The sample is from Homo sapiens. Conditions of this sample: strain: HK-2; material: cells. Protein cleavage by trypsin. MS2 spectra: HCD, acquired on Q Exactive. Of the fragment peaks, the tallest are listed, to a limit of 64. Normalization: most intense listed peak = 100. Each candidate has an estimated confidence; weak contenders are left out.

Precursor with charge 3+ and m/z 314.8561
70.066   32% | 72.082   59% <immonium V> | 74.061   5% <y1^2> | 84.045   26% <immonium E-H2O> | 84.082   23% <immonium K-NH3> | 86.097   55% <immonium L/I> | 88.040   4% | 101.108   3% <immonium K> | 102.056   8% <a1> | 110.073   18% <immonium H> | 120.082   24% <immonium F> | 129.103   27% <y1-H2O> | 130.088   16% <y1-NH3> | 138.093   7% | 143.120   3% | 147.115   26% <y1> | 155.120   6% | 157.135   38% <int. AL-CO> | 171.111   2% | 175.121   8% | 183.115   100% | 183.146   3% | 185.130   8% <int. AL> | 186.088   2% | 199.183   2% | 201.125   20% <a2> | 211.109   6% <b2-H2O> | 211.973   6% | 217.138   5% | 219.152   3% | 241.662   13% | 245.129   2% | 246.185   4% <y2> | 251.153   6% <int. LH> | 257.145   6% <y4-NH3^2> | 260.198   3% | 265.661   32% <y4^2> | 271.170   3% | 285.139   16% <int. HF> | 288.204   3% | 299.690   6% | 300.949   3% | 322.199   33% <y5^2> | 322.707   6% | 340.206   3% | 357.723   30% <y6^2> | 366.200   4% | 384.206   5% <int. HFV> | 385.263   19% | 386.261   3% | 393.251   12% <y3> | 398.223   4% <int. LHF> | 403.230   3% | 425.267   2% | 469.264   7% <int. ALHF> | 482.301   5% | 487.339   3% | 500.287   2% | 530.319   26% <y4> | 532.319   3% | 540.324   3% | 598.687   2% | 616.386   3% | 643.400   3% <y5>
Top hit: EVALHFVK
Certainty: very strong, 99%
Molecular formula: C45H71N11O11; Calculated mass: 941.5335 Da; Bond coverage: 6 of 7; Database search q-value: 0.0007; Taxon: Homo sapiens; Neutral mass: 941.546 Da